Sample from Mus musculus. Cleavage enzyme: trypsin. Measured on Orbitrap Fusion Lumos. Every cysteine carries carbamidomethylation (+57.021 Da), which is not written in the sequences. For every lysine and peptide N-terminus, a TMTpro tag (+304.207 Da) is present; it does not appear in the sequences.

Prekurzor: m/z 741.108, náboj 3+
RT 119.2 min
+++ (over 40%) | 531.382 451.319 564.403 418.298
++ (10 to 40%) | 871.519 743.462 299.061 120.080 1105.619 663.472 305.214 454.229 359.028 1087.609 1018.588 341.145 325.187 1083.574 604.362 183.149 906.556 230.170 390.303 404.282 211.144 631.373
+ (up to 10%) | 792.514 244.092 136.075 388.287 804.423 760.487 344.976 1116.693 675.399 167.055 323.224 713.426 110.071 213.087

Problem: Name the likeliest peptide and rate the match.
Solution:
* ILPDQFSPLNEVLK, high

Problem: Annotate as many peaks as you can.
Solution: 451.319: y1; 564.403: y2; 663.472: y3; 792.514: y4; 906.556: y5; 1116.693: y7; 418.298: b1; 531.382: b2; 743.462: b4; 871.519: b5; 1018.588: b6; 1105.619: b7; 1087.609: b7-H2O; 390.303: a1; 183.149: internal LP-CO; 211.144: internal LP; 213.087: internal PD; 244.092: internal DQ; 325.187: internal PLN; 341.145: internal PDQ; 454.229: internal LPDQ; 120.080: F immonium; 305.214: intact tag

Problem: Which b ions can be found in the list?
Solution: b1, b2, b4, b5, b6 and b7.